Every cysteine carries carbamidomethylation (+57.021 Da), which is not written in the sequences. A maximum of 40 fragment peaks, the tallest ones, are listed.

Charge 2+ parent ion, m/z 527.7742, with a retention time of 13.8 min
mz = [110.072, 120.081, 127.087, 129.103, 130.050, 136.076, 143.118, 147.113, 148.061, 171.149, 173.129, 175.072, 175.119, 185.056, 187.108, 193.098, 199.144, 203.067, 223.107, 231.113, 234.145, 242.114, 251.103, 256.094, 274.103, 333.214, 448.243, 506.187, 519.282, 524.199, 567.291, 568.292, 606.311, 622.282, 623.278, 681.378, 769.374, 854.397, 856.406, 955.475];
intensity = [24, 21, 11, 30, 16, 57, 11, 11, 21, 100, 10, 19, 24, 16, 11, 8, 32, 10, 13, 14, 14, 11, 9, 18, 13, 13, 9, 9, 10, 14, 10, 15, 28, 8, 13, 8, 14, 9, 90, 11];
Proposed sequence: VVSYSADVSK, very high
Elemental formula: C46H75N11O17 | Intensity explained: 61% | Bond coverage: 9 of 9 | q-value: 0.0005 | Organism: Saccharomyces cerevisiae | Precursor neutral mass: 1053.534 Da | Peptide ends: one end was not made by the enzyme | Stretches of unproven order: none
Peak annotations: 129.103 -> y1-H2O, 136.076 -> immonium Y, 147.113 -> y1, 171.149 -> a2, 187.108 -> int. VS, 199.144 -> b2, 223.107 -> int. SY-CO, 234.145 -> y2, 251.103 -> int. SY, 256.094 -> int. SAD-H2O, 274.103 -> int. SAD, 333.214 -> y3, 448.243 -> y4, 519.282 -> y5, 606.311 -> y6, 769.374 -> y7, 856.406 -> y8, 955.475 -> y9

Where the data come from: Organism of origin: Saccharomyces cerevisiae. Conditions of this sample: material: affinity-purified protein complexes from cell lysate; medium: YPD rich medium; time: grown to OD600 1.0; extract: anti-FLAG or IgG bead affinity purification, on-bead trypsin digest. The protease used was trypsin. Acquisition: HCD on Q Exactive HF.